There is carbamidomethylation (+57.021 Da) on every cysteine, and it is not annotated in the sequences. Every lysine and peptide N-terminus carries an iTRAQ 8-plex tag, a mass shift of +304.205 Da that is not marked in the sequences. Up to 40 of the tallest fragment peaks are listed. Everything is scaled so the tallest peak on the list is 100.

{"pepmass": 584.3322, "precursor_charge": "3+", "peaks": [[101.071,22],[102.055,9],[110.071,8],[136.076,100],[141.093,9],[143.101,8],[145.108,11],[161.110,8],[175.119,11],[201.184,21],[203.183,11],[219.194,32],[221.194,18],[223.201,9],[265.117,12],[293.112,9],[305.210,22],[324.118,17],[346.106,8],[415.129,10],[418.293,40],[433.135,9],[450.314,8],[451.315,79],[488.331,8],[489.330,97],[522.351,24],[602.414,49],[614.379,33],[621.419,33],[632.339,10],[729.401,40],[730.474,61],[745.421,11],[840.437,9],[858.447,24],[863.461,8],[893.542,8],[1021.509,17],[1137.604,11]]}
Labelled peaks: 451.315: y1 +K; 614.379: y2 +Y; 729.401: y3 +D; 858.447: y4 +E; 1021.509: y5 +Y; 418.293: b1 +L; 489.330: b2 +A; 602.414: b3 +L; 730.474: b4 +Q; 893.542: b5 +Y; 1137.604: b7 +ED; 840.437: y4-H2O; 265.117: YE-CO internal; 293.112: YE internal; 101.071: immonium Q; 102.055: immonium E; 136.076: immonium Y; 305.210: cleaved tag
Proposed sequence: LALQYEDYK (very strong, 99%)
Modifications: only the fixed ones; Chemical formula: C67[13C]14H127N17[15N]2O23; Matched intensity: 69%; Cleavages seen: 8 of 8; From protein: Uncharacterized protein (PTTT1_LOCUS30534, A0A8J9SBZ2); Order not fixed by the main ion series: none

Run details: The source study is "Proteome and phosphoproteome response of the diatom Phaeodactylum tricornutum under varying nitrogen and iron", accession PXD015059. The sample material stems from Phaeodactylum tricornutum. The diatom Phaeodactylum tricornutum was grown under varying iron levels over a diel cycle, or under short-term nitrogen changes with different nitrogen sources. The proteome and phosphoproteome were profiled with iTRAQ labelling to find phosphorylation changes tied to nutrient status. Proteolysis was carried out with trypsin. For these measurements the instrument was LTQ Orbitrap Velos.